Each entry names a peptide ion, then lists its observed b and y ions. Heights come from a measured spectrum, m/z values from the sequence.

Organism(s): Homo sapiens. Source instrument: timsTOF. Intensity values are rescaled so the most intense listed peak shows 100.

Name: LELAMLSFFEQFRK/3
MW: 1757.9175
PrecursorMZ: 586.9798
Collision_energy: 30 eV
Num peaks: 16
243.134 74 b2
427.255 36 b4
427.730 100 y6++
501.264 52 y7++
544.780 41 y8++
558.296 39 b5
578.341 52 y4
666.842 53 y10++
702.361 49 y11++
707.383 33 y5
758.903 30 y12++
823.424 35 y13++
854.452 19 y6
1001.520 39 y7
1088.552 16 y8
1332.677 18 y10

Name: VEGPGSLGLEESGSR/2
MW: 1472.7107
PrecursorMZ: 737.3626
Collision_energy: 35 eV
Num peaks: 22
229.118 44 b2
262.151 57 y2
319.172 81 y3
383.193 58 b4
406.204 88 y4
440.214 25 b5
527.246 61 b6
535.247 71 y5
640.330 48 b7
664.290 100 y6
697.352 50 b8
777.374 54 y7
810.436 21 b9
834.395 51 y8
939.478 51 b10
947.479 61 y9
1034.511 48 y10
1068.521 42 b11
1091.533 34 y11
1188.585 32 y12
1245.607 46 y13
1374.650 22 y14

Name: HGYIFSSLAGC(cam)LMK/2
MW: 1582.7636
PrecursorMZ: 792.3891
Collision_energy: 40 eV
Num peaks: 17
358.151 76 b3
391.237 49 y3
471.235 36 b4
551.268 29 y4
608.289 27 y5
618.303 75 b5
679.327 44 y6
792.367 100 b7
792.411 70 y7
879.443 34 y8
905.452 48 b8
966.475 30 y9
1113.543 32 y10
1193.541 20 b11
1226.627 49 y11
1389.691 40 y12
1446.712 27 y13

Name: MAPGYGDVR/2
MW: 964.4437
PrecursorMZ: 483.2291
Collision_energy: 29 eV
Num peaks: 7
274.187 30 y2
389.214 33 y3
446.236 31 y4
609.299 26 y5
666.321 95 y6
763.373 100 y7
834.410 51 y8

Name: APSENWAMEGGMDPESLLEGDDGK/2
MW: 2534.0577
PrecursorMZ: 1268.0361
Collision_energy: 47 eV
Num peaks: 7
499.215 87 b5
620.252 100 y6
887.372 32 b8
1016.414 30 b9
1159.548 39 y11
1261.498 70 b12
1274.575 32 y12

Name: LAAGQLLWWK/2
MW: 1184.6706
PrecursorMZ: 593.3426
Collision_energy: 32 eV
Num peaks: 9
333.192 29 y2
441.246 37 b5
519.271 31 y3
632.355 100 y4
745.440 49 y5
873.498 27 y6
930.520 29 y7
1001.557 42 y8
1072.594 47 y9

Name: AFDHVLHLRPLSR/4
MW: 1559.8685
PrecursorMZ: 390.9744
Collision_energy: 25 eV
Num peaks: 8
314.698 40 y5++
371.240 24 y6++
439.770 35 y7++
472.288 44 y4
496.312 100 y8++
545.846 35 y9++
614.375 24 y10++
671.889 38 y11++

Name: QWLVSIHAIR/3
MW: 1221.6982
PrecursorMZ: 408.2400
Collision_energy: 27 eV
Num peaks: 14
248.653 68 y4++
288.203 38 y2
305.195 62 y5++
315.145 34 b2
348.711 53 y6++
359.240 41 y3
398.245 52 y7++
454.787 78 y8++
468.259 12 b8++
496.299 100 y4
609.383 18 y5
696.415 62 y6
795.484 56 y7
908.568 24 y8

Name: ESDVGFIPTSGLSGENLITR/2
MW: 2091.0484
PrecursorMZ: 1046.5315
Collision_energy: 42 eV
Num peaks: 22
276.167 23 y2
332.109 26 b3
389.251 33 y3
431.177 39 b4
488.199 44 b5
502.335 22 y4
616.378 39 y5
635.267 100 b6
748.351 96 b7
802.442 41 y7
845.404 26 b8
889.474 16 y8
1002.558 30 y9
1033.484 41 b10
1059.579 31 y10
1090.505 21 b11
1146.611 25 y11
1290.621 20 b13
1344.712 65 y13
1457.796 12 y14
1590.728 28 b16
1661.886 19 y16

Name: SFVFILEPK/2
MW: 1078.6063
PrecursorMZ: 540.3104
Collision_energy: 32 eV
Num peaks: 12
235.108 43 b2
244.166 39 y2
334.176 42 b3
373.208 37 y3
481.245 27 b4
486.292 45 y4
594.329 24 b5
599.376 32 y5
707.413 38 b6
746.445 100 y6
845.513 46 y7
992.582 14 y8

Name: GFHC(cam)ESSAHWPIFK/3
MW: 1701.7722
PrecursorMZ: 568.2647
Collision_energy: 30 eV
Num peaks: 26
294.181 51 y2
342.156 32 b3
407.265 28 y3
414.232 73 y6++
449.750 52 y7++
493.266 56 y8++
502.187 26 b4
504.318 43 y4
507.198 80 b9++
536.782 45 y9++
600.238 52 b10++
601.304 36 y10++
631.229 18 b5
648.764 85 b11++
681.319 40 y11++
690.397 55 y5
705.306 40 b12++
718.261 28 b6
749.848 100 y12++
805.293 34 b7
827.456 20 y6
876.331 43 b8
898.493 22 y7
1013.389 23 b9
1072.557 17 y9
1199.469 35 b10

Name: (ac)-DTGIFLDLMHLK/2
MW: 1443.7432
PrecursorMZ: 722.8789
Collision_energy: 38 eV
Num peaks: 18
259.092 23 b2
260.197 17 y2
316.114 57 b3
397.256 22 y3
429.198 24 b4
528.296 7 y4
576.266 16 b5
641.380 22 y5
689.350 7 b6
756.407 29 y6
804.377 13 b7
869.491 37 y7
917.461 10 b8
1016.560 100 y8
1129.644 9 y9
1185.561 6 b10
1186.665 34 y10
1287.713 6 y11

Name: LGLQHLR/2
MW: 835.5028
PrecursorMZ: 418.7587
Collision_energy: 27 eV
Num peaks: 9
284.197 7 b3
288.203 21 y2
412.255 4 b4
425.262 81 y3
549.314 11 b5
553.320 50 y4
662.398 4 b6
666.405 21 y5
723.426 100 y6